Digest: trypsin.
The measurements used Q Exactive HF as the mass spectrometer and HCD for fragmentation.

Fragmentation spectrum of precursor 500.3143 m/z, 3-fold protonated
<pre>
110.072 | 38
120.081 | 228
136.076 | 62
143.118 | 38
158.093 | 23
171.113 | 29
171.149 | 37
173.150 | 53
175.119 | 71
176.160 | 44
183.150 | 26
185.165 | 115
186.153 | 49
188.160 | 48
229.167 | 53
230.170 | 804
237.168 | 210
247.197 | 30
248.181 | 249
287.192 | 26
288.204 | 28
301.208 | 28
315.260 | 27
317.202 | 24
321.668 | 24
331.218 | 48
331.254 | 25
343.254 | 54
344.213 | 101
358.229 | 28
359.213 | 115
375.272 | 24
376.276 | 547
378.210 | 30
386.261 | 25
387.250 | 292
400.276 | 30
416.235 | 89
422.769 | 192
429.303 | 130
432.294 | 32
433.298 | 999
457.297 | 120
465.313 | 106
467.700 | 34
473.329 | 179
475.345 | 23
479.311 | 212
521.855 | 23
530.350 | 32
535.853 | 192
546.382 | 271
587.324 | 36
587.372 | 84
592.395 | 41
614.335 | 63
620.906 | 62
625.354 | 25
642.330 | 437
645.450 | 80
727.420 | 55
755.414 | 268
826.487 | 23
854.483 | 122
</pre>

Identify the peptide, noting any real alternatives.
#1 [TMT6plex]-EGPELVVLGK[TMT6plex] | almost certain

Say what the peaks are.
ion	m/z
int. LG-CO	143.118
int. LG	171.113
intact tag	230.170
a1	331.218
b1	359.213
y1	376.276
b2	416.235
y6²⁺	429.303
y2	433.298
y3	546.382
a4	614.335
b4	642.330
y4	645.450
a5	727.420
b5	755.414
a6	826.487
b6	854.483

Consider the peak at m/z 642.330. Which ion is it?
The peak at m/z 642.330 belongs to b4, i.e. the first 4 residues (EGPE), charge 1+.

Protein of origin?
Electron transfer flavoprotein alpha/beta-subunit N-terminal domain-containing protein (EHUX00137_LOCUS6474, A0A7S3W3V7), residues 137 to 146.

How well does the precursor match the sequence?
The calculated m/z comes out at 500.3130, for an error of +2.6 ppm.

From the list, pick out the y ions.
y1, y2, y3, y4 and y6.